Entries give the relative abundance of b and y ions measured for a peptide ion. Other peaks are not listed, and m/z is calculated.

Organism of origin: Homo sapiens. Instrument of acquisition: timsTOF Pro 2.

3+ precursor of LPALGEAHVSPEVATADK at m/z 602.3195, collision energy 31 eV
m/z: 262.140; RelativeIntensity: 52.5; ion: y2
m/z: 395.216; RelativeIntensity: 50.7; ion: b8++
m/z: 415.716; RelativeIntensity: 66.4; ion: y8++
m/z: 434.225; RelativeIntensity: 30.7; ion: y4
m/z: 444.751; RelativeIntensity: 52.5; ion: b9++
m/z: 452.287; RelativeIntensity: 47.8; ion: b5
m/z: 488.267; RelativeIntensity: 51.8; ion: b10++
m/z: 505.262; RelativeIntensity: 58.0; ion: y5
m/z: 604.330; RelativeIntensity: 37.6; ion: y6
m/z: 612.815; RelativeIntensity: 70.5; ion: y12++
m/z: 650.848; RelativeIntensity: 55.5; ion: b13++
m/z: 652.366; RelativeIntensity: 26.6; ion: b7
m/z: 677.336; RelativeIntensity: 40.1; ion: y13++
m/z: 705.847; RelativeIntensity: 46.0; ion: y14++
m/z: 733.373; RelativeIntensity: 58.0; ion: y7
m/z: 762.389; RelativeIntensity: 46.0; ion: y15++
m/z: 789.425; RelativeIntensity: 55.9; ion: b8
m/z: 797.907; RelativeIntensity: 74.5; ion: y16++
m/z: 830.425; RelativeIntensity: 54.0; ion: y8
m/z: 846.434; RelativeIntensity: 100.0; ion: y17++
m/z: 888.494; RelativeIntensity: 36.1; ion: b9
m/z: 917.457; RelativeIntensity: 53.3; ion: y9
m/z: 1016.526; RelativeIntensity: 30.7; ion: y10
m/z: 1153.585; RelativeIntensity: 41.2; ion: y11

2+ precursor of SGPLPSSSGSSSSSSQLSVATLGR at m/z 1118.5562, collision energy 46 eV
m/z: 242.114; RelativeIntensity: 95.3; ion: b3
m/z: 355.198; RelativeIntensity: 75.7; ion: b4
m/z: 517.309; RelativeIntensity: 75.0; ion: y5
m/z: 539.282; RelativeIntensity: 100.0; ion: b6
m/z: 616.378; RelativeIntensity: 79.1; ion: y6
m/z: 703.410; RelativeIntensity: 88.5; ion: y7
m/z: 816.494; RelativeIntensity: 78.4; ion: y8
m/z: 857.400; RelativeIntensity: 82.4; ion: b10
m/z: 1118.496; RelativeIntensity: 85.2; ion: b13
m/z: 1118.616; RelativeIntensity: 35.1; ion: y11

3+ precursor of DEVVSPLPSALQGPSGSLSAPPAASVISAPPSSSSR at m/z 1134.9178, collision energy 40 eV
m/z: 530.246; RelativeIntensity: 33.9; ion: b5
m/z: 717.353; RelativeIntensity: 100.0; ion: y7
m/z: 740.383; RelativeIntensity: 50.2; ion: b7
m/z: 755.897; RelativeIntensity: 33.9; ion: y16++
m/z: 788.390; RelativeIntensity: 60.8; ion: y8
m/z: 875.422; RelativeIntensity: 51.1; ion: y9
m/z: 1108.589; RelativeIntensity: 41.8; ion: b11
m/z: 1174.606; RelativeIntensity: 37.5; ion: y12

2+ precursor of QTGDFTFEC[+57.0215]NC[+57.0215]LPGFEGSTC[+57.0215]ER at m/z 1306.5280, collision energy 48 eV
m/z: 402.162; RelativeIntensity: 100.0; ion: b4
m/z: 797.346; RelativeIntensity: 39.2; ion: b7
m/z: 838.336; RelativeIntensity: 26.2; ion: y7
m/z: 926.389; RelativeIntensity: 38.0; ion: b8
m/z: 1139.479; RelativeIntensity: 21.1; ion: y10
m/z: 1473.577; RelativeIntensity: 17.7; ion: b12

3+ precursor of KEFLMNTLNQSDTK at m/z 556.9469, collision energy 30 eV
m/z: 363.187; RelativeIntensity: 41.9; ion: y3
m/z: 403.206; RelativeIntensity: 44.0; ion: y7++
m/z: 432.718; RelativeIntensity: 87.4; ion: b7++
m/z: 450.219; RelativeIntensity: 34.9; ion: y4
m/z: 518.297; RelativeIntensity: 41.7; ion: b4
m/z: 578.278; RelativeIntensity: 31.7; ion: y5
m/z: 649.338; RelativeIntensity: 47.2; ion: b5
m/z: 692.321; RelativeIntensity: 100.0; ion: y6
m/z: 763.381; RelativeIntensity: 61.6; ion: b6
m/z: 805.405; RelativeIntensity: 35.2; ion: y7
m/z: 864.428; RelativeIntensity: 32.3; ion: b7
m/z: 906.453; RelativeIntensity: 38.4; ion: y8
m/z: 977.512; RelativeIntensity: 13.2; ion: b8
m/z: 1020.496; RelativeIntensity: 35.2; ion: y9

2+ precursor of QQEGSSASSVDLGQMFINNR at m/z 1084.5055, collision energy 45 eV
m/z: 386.167; RelativeIntensity: 86.6; ion: b3
m/z: 403.205; RelativeIntensity: 67.8; ion: y3
m/z: 516.289; RelativeIntensity: 50.3; ion: y4
m/z: 663.357; RelativeIntensity: 100.0; ion: y5
m/z: 775.322; RelativeIntensity: 98.0; ion: b8
m/z: 794.398; RelativeIntensity: 71.8; ion: y6
m/z: 922.456; RelativeIntensity: 69.8; ion: y7
m/z: 979.478; RelativeIntensity: 16.8; ion: y8
m/z: 1076.449; RelativeIntensity: 55.0; ion: b11
m/z: 1092.562; RelativeIntensity: 20.1; ion: y9
m/z: 1207.589; RelativeIntensity: 74.5; ion: y10
m/z: 1306.657; RelativeIntensity: 54.3; ion: y11
m/z: 1480.721; RelativeIntensity: 59.7; ion: y13